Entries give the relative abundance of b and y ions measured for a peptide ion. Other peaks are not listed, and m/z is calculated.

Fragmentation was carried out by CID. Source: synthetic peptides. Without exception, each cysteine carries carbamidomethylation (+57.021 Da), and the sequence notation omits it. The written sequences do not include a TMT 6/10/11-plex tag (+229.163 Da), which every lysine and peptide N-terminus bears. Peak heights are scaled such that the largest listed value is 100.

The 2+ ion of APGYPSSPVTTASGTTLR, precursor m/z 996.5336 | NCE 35
301.21:18.4 "b1"
398.26:2.0 "b2"
455.28:10.2 "b3"
547.32:2.0 "y5"
552.31:2.0 "y11++"
595.82:4.1 "y12++"
618.34:32.6 "b4"
634.35:4.1 "y6"
687.86:10.2 "y14++"
705.39:8.2 "y7"
715.40:2.0 "b5"
769.40:6.1 "y15++"
802.43:4.1 "b6"
806.44:8.2 "y8"
846.43:65.3 "y17++"
889.46:12.2 "b7"
907.48:10.2 "y9"
1006.55:2.0 "y10"
1085.58:6.1 "b9"
1103.61:30.6 "y11"
1186.63:2.0 "b10"
1190.64:8.2 "y12"
1277.67:8.2 "y13"
1287.68:4.1 "b11"
1358.72:4.1 "b12"
1374.72:100.0 "y14"
1445.75:4.1 "b13"
1502.77:2.0 "b14"
1537.79:4.1 "y15"
1594.81:4.1 "y16"
1691.86:81.6 "y17"
1817.95:8.2 "b17"

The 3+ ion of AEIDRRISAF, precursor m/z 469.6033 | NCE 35
166.09:4.0 "y1"
237.12:1.0 "y2"
324.16:4.0 "y3"
375.22:100.0 "y6++"
407.73:2.0 "b5++"
430.25:14.0 "b2"
485.79:2.0 "b6++"
489.28:24.0 "y8++"
543.33:2.0 "b3"
593.34:2.0 "y5"
621.36:2.0 "b9++"
658.36:39.0 "b4"

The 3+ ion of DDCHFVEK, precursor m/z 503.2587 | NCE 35
253.16:1.0 "y2++"
302.70:1.0 "y3++"
345.20:4.0 "b1"
376.28:37.0 "y1"
379.16:100.0 "b4++"
444.76:12.0 "y5++"
452.69:81.0 "b5++"
460.22:60.0 "b2"
505.32:3.0 "y2"
524.78:60.0 "y6++"
566.75:19.0 "b7++"
582.29:4.0 "y7++"
604.39:89.0 "y3"
620.25:24.0 "b3"
751.46:31.0 "y4"
757.31:33.0 "b4"

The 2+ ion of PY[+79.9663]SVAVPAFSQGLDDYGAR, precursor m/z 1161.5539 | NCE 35
466.24:14.0 "y4"
497.73:1.0 "y9++"
570.25:2.0 "b2"
581.27:13.0 "y5"
657.28:3.0 "b3"
696.29:4.0 "y6"
698.83:2.0 "y13++"
748.36:4.0 "y14++"
756.35:14.0 "b4"
809.38:7.0 "y7"
827.39:37.0 "b5"
833.42:4.0 "y16++"
866.40:9.0 "y8"
876.93:2.0 "y17++"
926.46:99.0 "b6"
994.46:5.0 "y9"
998.45:4.0 "y18++"
1023.51:6.0 "b7"
1081.49:32.0 "y10"
1094.55:12.0 "b8"
1228.56:9.0 "y11"
1241.62:7.0 "b9"
1299.60:4.0 "y12"
1328.65:2.0 "b10"
1396.65:100.0 "y13"
1456.71:3.0 "b11"
1495.72:12.0 "y14"
1513.73:7.0 "b12"
1566.75:8.0 "y15"
1626.81:3.0 "b13"
1665.82:4.0 "y16"
1741.84:8.0 "b14"
1752.86:3.0 "y17"
1856.87:8.0 "b15"
1995.88:1.0 "y18"

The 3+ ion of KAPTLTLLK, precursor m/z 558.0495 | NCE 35
188.64:1.0 "y1++"
294.22:13.0 "b1++"
329.74:39.0 "b2++"
376.28:60.0 "y1"
378.26:6.0 "b3++"
428.79:68.0 "b4++"
459.32:3.0 "y6++"
485.33:90.0 "b5++"
489.36:100.0 "y2"
507.84:4.0 "y7++"
535.85:91.0 "b6++"
543.36:74.0 "y8++"
587.43:9.0 "b1"
592.39:73.0 "b7++"
602.44:46.0 "y3"
648.94:29.0 "b8++"
658.47:12.0 "b2"
703.49:49.0 "y4"
755.52:4.0 "b3"
816.58:17.0 "y5"
856.57:3.0 "b4"
917.62:4.0 "y6"
969.65:4.0 "b5"
1014.68:15.0 "y7"
1070.70:3.0 "b6"
1085.71:4.0 "y8"
1183.78:2.0 "b7"
1296.87:2.0 "b8"

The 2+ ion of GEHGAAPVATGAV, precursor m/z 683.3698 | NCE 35
347.19:2.0 "y4"
376.70:9.0 "b6++"
416.23:2.0 "b2"
418.23:3.0 "y5"
425.22:3.0 "b7++"
474.76:21.0 "b8++"
510.28:33.0 "b9++"
553.29:6.0 "b3"
560.80:18.0 "b10++"
589.31:58.0 "b11++"
610.31:11.0 "b4"
614.35:18.0 "y7"
624.83:100.0 "b12++"
752.39:44.0 "b6"
813.45:1.0 "y10"
948.51:17.0 "b8"
950.51:1.0 "y11"
1019.55:10.0 "b9"

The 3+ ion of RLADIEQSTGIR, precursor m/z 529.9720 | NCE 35
175.12:7.0 "y1"
193.64:2.0 "b1++"
250.18:1.0 "b2++"
285.70:4.0 "b3++"
288.20:1.0 "y2"
343.21:100.0 "b4++"
345.22:4.0 "y3"
386.27:1.0 "b1"
399.76:4.0 "b5++"
446.27:6.0 "y4"
464.28:25.0 "b6++"
499.36:1.0 "b2"
509.76:5.0 "y9++"
533.30:1.0 "y5"
570.39:2.0 "b3"
571.82:3.0 "b8++"
622.35:2.0 "b9++"
650.86:29.0 "b10++"
661.36:18.0 "y6"
685.42:4.0 "b4"
707.40:9.0 "b11++"
790.41:8.0 "y7"
798.50:2.0 "b5"
903.49:33.0 "y8"
927.55:2.0 "b6"
1300.71:1.0 "b10"

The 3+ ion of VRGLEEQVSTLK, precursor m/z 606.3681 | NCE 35
243.17:1.0 "b2++"
271.68:1.0 "b3++"
328.23:2.0 "b4++"
329.24:1.0 "b1"
376.28:32.0 "y1"
392.75:12.0 "b5++"
457.27:36.0 "b6++"
489.36:29.0 "y2"
521.30:100.0 "b7++"
570.83:31.0 "b8++"
590.41:27.0 "y3"
614.35:12.0 "b9++"
638.37:6.0 "y9++"
655.45:2.0 "b4"
664.87:14.0 "b10++"
677.44:65.0 "y4"
721.41:8.0 "b11++"
744.93:2.0 "y11++"
776.51:14.0 "y5"
784.49:3.0 "b5"
904.57:6.0 "y6"
913.53:5.0 "b6"
1033.61:3.0 "y7"
1041.59:11.0 "b7"
1140.66:3.0 "b8"

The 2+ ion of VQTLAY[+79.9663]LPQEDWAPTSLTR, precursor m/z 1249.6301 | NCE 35
457.30:9.0 "b2"
476.28:3.0 "y4"
558.34:12.0 "b3"
577.33:1.0 "y5"
588.29:1.0 "y10++"
671.43:26.0 "b4"
674.38:38.0 "y6"
742.47:28.0 "b5"
745.42:19.0 "y7"
914.42:7.0 "y15++"
931.50:100.0 "y8"
970.96:1.0 "y16++"
985.50:37.0 "b6"
1021.49:2.0 "y17++"
1046.53:21.0 "y9"
1085.51:1.0 "y18++"
1098.58:80.0 "b7"
1175.57:14.0 "y10"
1195.63:12.0 "b8"
1303.63:4.0 "y11"
1323.69:8.0 "b9"
1400.68:93.0 "y12"
1452.73:13.0 "b10"
1513.76:25.0 "y13"
1567.76:49.0 "b11"
1753.84:10.0 "b12"
1756.79:15.0 "y14"
1824.88:25.0 "b13"
1827.83:18.0 "y15"
1940.92:8.0 "y16"

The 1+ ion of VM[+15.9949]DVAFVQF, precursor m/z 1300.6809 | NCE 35
591.30:22.0 "b3"
690.37:19.0 "b4"
761.41:27.0 "b5"
908.47:59.0 "b6"
972.45:1.0 "y8"
1007.54:100.0 "b7"
1135.60:63.0 "b8"

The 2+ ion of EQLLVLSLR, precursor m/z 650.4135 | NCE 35
288.20:5.0 "y2"
359.21:34.0 "b1"
375.24:8.0 "y3"
407.28:2.0 "y7++"
471.31:11.0 "y8++"
487.27:36.0 "b2"
488.32:23.0 "y4"
587.39:21.0 "y5"
600.36:51.0 "b3"
700.47:30.0 "y6"
713.44:96.0 "b4"
812.51:100.0 "b5"
813.56:65.0 "y7"
925.59:57.0 "b6"
941.61:54.0 "y8"
1012.62:26.0 "b7"
1125.71:8.0 "b8"

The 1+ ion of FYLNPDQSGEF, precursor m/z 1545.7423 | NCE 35
540.30:20.0 "b2"
653.39:33.0 "b3"
767.43:96.0 "b4"
779.32:14.0 "y7"
864.48:9.0 "b5"
893.36:4.0 "y8"
979.51:100.0 "b6"
1006.45:2.0 "y9"
1107.57:36.0 "b7"
1169.51:5.0 "y10"
1194.60:30.0 "b8"
1251.62:14.0 "b9"
1380.66:77.0 "b10"

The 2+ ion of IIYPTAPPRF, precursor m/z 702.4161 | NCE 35
322.19:2.0 "y2"
343.25:37.0 "b1"
344.69:5.0 "y6++"
393.22:1.0 "y7++"
419.24:2.0 "y3"
456.34:42.0 "b2"
474.75:3.0 "y8++"
516.29:16.0 "y4"
531.29:2.0 "y9++"
587.33:11.0 "y5"
619.40:100.0 "b3"
688.38:4.0 "y6"
716.45:1.0 "b4"
785.43:53.0 "y7"
817.50:10.0 "b5"
888.54:31.0 "b6"
948.49:42.0 "y8"
985.59:2.0 "b7"
1061.58:52.0 "y9"
1082.64:1.0 "b8"

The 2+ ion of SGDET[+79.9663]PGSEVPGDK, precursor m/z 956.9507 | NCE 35
374.22:1.0 "b2"
376.28:24.0 "y1"
489.25:27.0 "b3"
491.30:2.0 "y2"
548.32:1.0 "y3"
618.29:8.0 "b4"
645.38:55.0 "y4"
744.45:12.0 "y5"
799.31:8.0 "b5"
873.49:5.0 "y6"
960.52:1.0 "y7"
1017.54:2.0 "y8"
1114.59:100.0 "y9"
1169.46:4.0 "b9"
1268.52:20.0 "b10"
1422.60:1.0 "b12"
1424.65:2.0 "y11"
1537.63:9.0 "b13"